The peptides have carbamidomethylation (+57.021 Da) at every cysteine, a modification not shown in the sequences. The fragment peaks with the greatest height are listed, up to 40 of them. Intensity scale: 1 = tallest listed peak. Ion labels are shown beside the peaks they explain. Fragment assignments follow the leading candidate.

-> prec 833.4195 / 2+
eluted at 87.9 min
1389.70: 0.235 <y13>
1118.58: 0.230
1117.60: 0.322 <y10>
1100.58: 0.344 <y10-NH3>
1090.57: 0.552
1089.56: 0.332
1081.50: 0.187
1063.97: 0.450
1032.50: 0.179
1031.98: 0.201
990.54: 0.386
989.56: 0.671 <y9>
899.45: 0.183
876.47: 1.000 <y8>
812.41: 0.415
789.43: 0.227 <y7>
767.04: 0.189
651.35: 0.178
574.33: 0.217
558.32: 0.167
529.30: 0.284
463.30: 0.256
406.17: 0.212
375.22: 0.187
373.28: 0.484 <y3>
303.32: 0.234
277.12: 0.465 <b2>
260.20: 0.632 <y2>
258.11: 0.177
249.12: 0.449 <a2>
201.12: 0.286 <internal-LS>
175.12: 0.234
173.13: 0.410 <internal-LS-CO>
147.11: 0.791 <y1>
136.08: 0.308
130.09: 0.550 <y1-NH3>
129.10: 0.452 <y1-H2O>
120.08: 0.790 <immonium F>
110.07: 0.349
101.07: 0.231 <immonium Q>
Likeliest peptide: FEGSQQLSDDSVLLK
Conf.: 99%
Mods: none
Chemical formula: C72H116N18O27
Calculated monoisotopic mass: 1664.8257 Da
Mass error: -0.8 ppm
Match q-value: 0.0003
Observed mass: 1664.824 Da
Stretches of unproven order: F1-E2, G3-Q5, D9-V12

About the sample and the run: Protein cleavage by trypsin. The fragments were produced by HCD.